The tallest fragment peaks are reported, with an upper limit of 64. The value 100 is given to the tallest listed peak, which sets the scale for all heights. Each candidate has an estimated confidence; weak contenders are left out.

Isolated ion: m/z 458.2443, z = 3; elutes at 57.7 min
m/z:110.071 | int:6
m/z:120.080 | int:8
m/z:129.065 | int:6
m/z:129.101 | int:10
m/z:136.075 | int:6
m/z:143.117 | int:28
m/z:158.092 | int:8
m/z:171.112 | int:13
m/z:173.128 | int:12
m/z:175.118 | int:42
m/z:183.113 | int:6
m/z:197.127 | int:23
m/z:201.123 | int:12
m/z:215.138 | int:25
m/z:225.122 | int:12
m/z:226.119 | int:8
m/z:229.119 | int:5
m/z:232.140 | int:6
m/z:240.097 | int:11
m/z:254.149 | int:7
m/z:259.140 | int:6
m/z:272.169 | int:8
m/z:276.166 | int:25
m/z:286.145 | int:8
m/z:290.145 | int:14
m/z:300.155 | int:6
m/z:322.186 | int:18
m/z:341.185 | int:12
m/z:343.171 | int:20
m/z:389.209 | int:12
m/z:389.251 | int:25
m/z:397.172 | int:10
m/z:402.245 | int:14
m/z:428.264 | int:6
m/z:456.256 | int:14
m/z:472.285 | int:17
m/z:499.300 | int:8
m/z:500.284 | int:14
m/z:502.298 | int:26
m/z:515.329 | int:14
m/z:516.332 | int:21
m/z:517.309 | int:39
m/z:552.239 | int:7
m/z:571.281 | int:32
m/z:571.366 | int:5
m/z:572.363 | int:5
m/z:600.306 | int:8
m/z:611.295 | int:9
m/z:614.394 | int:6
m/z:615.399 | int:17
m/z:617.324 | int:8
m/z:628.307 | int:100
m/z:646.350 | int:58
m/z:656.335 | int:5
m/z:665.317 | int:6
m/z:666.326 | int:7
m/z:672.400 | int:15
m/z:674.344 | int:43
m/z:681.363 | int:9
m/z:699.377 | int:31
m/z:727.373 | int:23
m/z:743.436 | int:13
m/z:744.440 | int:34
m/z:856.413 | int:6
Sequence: RGEIDGVEQLTR (confidence 99%)
Calculated mass: 1371.7106 Da
Precursor error: +0.3 ppm
Share of listed intensity explained: 52%
Protein match: Endonuclease NucS (nucS, P9WIY5)
Neutral mass: 1371.711 Da
Assignments: y1-NH3 (158.09) | y1 (175.12) | internal-LT-H2O (197.13) | internal-ID-CO (201.12) | internal-LT (215.14) | internal-ID (229.12) | y2-NH3 (259.14) | y2 (276.17) | b5++ (286.15) | b3 (343.17) | y3 (389.25) | a4 (428.26) | b4 (456.26) | y4-H2O (499.30) | y4-NH3 (500.28) | y4 (517.31) | b5 (571.28) | a6 (600.31) | b6 (628.31) | y5 (646.35) | a7 (699.38) | b7 (727.37) | b8 (856.41)
Probable co-eluting peptide: AVEVIAVGR/2 at m/z 457.28, with b2 (171.11) | y2 (232.14) | b3 (300.16) | y4 (402.25) | y5 (515.33) | y6 (614.39) | y7 (743.44)

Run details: The sample under study is from Mycobacterium tuberculosis H37Rv. Digestion was done with trypsin. The instrument used was Orbitrap Eclipse.